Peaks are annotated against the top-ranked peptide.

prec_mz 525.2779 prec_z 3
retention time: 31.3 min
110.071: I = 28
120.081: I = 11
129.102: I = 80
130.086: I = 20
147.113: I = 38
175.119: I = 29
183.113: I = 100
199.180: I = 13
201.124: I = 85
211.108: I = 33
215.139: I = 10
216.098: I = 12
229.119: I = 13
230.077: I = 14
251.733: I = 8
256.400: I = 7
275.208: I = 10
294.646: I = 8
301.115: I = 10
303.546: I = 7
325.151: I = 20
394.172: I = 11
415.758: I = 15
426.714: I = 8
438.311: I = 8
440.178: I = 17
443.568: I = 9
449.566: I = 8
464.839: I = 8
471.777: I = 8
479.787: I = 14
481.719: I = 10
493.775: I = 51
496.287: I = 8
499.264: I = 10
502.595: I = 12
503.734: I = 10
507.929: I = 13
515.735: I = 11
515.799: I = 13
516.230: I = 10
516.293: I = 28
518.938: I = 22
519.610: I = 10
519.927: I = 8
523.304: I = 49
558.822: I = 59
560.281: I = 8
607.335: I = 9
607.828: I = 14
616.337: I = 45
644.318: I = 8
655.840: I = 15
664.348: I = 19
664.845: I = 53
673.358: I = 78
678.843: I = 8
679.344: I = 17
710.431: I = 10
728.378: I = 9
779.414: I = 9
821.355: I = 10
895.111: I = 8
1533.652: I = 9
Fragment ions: y1 +K = 147.113 | y2 +K = 275.208 | y7^2+ = 415.758 | y8^2+ +Q = 479.787 | y9^2+ +S = 523.304 | y10^2+ +A = 558.822 | y11^2+ +D = 616.337 | y12^2+ +N = 673.358 | b2 +EV = 229.119 | y1-18 = 129.102 | y1-17 = 130.086 | y11-18^2+ = 607.335 | y11-17^2+ = 607.828 | y12-18^2+ = 664.348 | y12-17^2+ = 664.845 | b2-18 = 211.108 | b3-18 = 325.151 | b4-18 = 440.178 | a2 = 201.124 | int(SQ) = 216.098 | int(ND) = 230.077 | int(NDA) = 301.115
Peptide: EVNDASQAQDKIKK
Chance of being right: 0.99
Modifications: none | Bonds covered: 8 of 13 | Taxon: Drosophila melanogaster

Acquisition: Species of origin: Drosophila melanogaster. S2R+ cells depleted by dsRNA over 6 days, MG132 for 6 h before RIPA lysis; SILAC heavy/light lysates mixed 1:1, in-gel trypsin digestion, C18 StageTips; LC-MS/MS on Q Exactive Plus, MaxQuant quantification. The sample: strain: S2R+; material: cells; genotype: control knockdown (lacZ dsRNA). Proteins were cut into peptides with trypsin. Spectra were acquired by HCD fragmentation; the instrument was Q Exactive Plus.